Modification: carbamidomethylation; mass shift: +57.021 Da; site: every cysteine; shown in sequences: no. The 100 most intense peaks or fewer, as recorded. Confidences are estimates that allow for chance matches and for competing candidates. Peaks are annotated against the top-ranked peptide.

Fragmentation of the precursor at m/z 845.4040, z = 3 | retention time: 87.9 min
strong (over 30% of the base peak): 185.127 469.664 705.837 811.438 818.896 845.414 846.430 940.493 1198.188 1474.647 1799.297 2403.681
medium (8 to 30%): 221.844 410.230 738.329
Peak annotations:
y7: 811.44
y8 +E: 940.49
b2 +AI: 185.13
First choice: AIVDAMRQSDADSAYEGSLEHLR
Confidence: 60%
Precursor neutral mass: 2533.190 Da

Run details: Source organism: Salmonella enterica subsp. enterica serovar Typhimurium str. 14028S. Late-log cells lysed in 9.3 M urea; DTT reduction, iodoacetamide alkylation, LysC/trypsin digestion; nano-LC on PepMap C18 (50 cm, 180 min gradient) with Q Exactive Plus, data-dependent MS/MS, label-free quantification. The sample was digested using trypsin.